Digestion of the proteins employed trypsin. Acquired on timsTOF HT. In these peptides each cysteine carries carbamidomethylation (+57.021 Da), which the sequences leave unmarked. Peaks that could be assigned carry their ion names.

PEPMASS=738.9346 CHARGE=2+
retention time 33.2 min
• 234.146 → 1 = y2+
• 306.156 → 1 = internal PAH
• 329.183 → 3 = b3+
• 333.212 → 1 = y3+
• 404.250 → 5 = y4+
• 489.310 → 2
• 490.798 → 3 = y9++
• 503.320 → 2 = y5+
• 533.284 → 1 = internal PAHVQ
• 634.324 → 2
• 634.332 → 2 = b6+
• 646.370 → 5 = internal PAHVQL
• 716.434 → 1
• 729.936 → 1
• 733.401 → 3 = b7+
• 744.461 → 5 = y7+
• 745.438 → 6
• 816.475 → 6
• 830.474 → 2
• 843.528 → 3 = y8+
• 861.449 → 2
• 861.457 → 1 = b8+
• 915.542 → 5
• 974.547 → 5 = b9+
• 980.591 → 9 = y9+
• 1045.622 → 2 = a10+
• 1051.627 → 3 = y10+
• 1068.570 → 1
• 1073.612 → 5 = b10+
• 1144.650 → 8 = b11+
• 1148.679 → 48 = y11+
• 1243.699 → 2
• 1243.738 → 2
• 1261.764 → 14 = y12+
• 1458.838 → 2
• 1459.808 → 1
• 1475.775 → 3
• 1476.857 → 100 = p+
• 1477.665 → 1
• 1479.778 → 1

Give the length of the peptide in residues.
Length: 14 residues.

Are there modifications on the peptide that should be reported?
No reportable modification.

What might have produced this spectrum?
SQLPAHVQLVAVSK
Chance of being right: 99%

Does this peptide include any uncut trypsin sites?
No, none.